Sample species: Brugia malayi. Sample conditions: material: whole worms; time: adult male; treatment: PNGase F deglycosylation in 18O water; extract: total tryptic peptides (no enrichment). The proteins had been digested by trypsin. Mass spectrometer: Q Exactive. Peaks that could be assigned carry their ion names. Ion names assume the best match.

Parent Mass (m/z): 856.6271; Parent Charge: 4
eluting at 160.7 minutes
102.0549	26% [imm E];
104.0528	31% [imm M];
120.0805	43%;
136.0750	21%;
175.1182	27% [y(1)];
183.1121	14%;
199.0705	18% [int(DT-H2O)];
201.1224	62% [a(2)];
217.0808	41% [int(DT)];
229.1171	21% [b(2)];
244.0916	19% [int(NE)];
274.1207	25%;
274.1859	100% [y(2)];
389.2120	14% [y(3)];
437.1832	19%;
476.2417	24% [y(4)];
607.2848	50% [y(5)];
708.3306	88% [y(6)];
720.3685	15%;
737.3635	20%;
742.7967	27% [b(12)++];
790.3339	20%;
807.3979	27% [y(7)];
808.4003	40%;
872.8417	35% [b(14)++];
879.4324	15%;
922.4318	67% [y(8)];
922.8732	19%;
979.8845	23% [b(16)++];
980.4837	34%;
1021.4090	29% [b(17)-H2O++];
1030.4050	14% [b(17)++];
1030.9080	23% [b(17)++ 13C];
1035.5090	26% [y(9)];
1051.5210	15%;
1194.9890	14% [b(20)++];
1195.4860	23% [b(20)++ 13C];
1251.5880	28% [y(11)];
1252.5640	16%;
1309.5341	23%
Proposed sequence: DINEMKEHDEQDMEVDTISELDVTMSDVR, near certain
Intensity explained: 72%
Protein's organism: Brugia malayi
Neutral mass: 3422.479 Da
Order not fixed by the main ion series: D1-I2, N3-D12, M13-E14, V15-D16, S19-E20